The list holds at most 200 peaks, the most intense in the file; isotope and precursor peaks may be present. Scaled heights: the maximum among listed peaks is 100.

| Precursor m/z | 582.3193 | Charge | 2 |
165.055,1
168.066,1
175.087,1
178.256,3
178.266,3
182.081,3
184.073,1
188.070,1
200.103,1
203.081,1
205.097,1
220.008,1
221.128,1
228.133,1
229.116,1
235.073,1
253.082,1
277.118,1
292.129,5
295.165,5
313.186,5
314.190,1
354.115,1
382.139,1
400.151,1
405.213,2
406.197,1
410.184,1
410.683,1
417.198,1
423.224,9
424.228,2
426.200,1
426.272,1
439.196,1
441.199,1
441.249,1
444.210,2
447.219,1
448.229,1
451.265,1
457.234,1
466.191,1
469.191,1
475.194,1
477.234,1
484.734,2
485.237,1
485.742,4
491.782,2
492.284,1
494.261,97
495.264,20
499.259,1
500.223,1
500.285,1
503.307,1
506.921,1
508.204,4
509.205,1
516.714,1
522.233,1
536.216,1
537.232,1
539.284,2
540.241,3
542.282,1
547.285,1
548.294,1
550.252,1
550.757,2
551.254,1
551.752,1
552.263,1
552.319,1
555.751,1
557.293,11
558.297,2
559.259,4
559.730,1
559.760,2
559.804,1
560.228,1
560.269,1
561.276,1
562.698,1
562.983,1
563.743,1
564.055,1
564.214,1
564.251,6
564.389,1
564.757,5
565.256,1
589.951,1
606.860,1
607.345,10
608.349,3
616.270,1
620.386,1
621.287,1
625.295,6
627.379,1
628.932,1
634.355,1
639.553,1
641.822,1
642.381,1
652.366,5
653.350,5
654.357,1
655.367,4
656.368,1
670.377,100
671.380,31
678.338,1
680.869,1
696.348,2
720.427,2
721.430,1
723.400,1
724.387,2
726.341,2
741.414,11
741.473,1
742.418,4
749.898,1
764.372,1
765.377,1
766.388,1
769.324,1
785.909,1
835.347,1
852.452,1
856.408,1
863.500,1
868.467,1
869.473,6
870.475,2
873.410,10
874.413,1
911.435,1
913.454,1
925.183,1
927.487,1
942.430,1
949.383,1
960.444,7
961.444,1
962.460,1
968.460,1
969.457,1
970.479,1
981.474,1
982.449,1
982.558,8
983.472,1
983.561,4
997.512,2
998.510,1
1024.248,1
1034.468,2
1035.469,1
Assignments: 182.081 -> y1, 200.103 -> int(AQ), 228.133 -> b2, 295.165 -> y2, 313.186 -> int(LAQ), 314.190 -> int(LAQ) isotope, 405.213 -> y3-H2O, 406.197 -> y3-NH3, 423.224 -> y3, 424.228 -> y3 isotope, 426.200 -> b4-H2O, 426.272 -> int(LLAQ), 444.210 -> b4, 477.234 -> y4-NH3, 494.261 -> y4, 495.264 -> y4 isotope, 539.284 -> b5-H2O, 557.293 -> b5, 558.297 -> b5 isotope, 607.345 -> y5, 608.349 -> y5 isotope, 642.381 -> a6, 652.366 -> b6-H2O, 653.350 -> b6-NH3, 654.357 -> b6-NH3 isotope, 670.377 -> b6, 671.380 -> b6 isotope, 720.427 -> y6, 721.430 -> y6 isotope, 723.400 -> b7-H2O, 724.387 -> b7-NH3, 741.414 -> b7, 742.418 -> b7 isotope, 852.452 -> b8-NH3, 869.473 -> b8, 870.475 -> b8 isotope, 982.558 -> b9, 983.561 -> b9 isotope
Match: INSELLAQLY
Estimated confidence: 98%
Error: +0.6 ppm; Intensity explained: 72%; Backbone bonds with an ion: 7 of 9; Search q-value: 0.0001; Measured neutral mass: 1162.624 Da

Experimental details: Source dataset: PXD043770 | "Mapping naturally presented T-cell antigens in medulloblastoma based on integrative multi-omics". Organism: Homo sapiens. Conditions of this sample: material: brain tumor tissue; clinical group: medulloblastoma; extract: HLA class I immunoprecipitation (W6/32). The experiment did not involve protease digestion of the sample. Run on Orbitrap Fusion Lumos, fragmented with CID.